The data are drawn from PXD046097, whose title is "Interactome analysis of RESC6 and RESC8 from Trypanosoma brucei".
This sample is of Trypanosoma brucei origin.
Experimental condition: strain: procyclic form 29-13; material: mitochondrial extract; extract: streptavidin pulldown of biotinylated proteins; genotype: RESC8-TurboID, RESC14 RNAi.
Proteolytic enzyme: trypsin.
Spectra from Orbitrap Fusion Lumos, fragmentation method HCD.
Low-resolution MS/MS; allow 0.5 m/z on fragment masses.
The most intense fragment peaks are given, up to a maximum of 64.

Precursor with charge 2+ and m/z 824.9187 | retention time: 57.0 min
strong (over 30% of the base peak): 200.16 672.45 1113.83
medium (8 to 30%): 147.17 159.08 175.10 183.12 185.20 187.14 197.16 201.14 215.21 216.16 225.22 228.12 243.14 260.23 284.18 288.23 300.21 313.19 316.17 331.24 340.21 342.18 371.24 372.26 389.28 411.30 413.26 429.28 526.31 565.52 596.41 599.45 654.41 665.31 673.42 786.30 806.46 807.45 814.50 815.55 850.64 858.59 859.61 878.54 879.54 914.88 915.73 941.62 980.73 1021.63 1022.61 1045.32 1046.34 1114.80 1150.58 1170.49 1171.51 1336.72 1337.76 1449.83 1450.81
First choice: AQLGEEYWPSVELK (high, 99%)
PTMs: none; Protein: Uncharacterized protein (Tb11.47.0024, Q387C7); Protein's organism: Trypanosoma brucei; Stretches of unproven order: A1-Q2, G4-E5, P9-V11
Assignments:
147.17  y1
260.23  y2
389.28  y3
672.45  y6
858.59  y7
1021.63  y8
1150.58  y9
1336.72  y11
1449.83  y12
200.16  b2
313.19  b3
654.41  y6-H2O
183.12  b2-NH3
159.08  immonium W
673.42  y6 M+1
859.61  y7 M+1
1022.61  y8 M+1
1337.76  y11 M+1
1450.81  y12 M+1